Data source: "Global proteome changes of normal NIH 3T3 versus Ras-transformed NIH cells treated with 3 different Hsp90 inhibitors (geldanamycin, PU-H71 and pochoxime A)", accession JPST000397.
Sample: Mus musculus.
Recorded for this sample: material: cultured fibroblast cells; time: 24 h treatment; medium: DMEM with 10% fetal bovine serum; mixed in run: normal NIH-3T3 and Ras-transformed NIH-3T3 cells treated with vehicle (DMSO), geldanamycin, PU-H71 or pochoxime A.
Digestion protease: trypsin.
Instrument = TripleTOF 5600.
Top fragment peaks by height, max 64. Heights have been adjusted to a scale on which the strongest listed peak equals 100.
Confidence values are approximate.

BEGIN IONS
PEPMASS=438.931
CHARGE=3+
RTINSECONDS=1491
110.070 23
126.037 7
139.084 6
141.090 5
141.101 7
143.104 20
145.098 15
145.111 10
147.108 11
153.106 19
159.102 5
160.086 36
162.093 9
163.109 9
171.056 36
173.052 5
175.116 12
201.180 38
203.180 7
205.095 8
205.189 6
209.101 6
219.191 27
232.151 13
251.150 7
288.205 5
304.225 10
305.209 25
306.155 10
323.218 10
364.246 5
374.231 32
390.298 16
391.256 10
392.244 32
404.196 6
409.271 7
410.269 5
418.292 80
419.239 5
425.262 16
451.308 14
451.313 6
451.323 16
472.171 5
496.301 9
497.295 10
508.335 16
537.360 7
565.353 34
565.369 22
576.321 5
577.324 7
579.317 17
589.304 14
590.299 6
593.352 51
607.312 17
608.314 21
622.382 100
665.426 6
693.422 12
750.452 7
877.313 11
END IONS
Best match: (itraq8)-LFGAGGGK(itraq8)
Estimated confidence: 90%
Close rivals: none close
Calculated mass: 1313.7917 Da | Bonds covered: 7 of 7 | Taxon: Mus musculus | Observed mass: 1313.771 Da | Residues whose order the peaks leave open: none
Fragment matches:
451.323  y1
508.335  y2
418.292  b1
565.369  b2
622.382  b3
693.422  b4
750.452  b5
390.298  a1
537.360  a2
665.426  a4
305.209  intact tag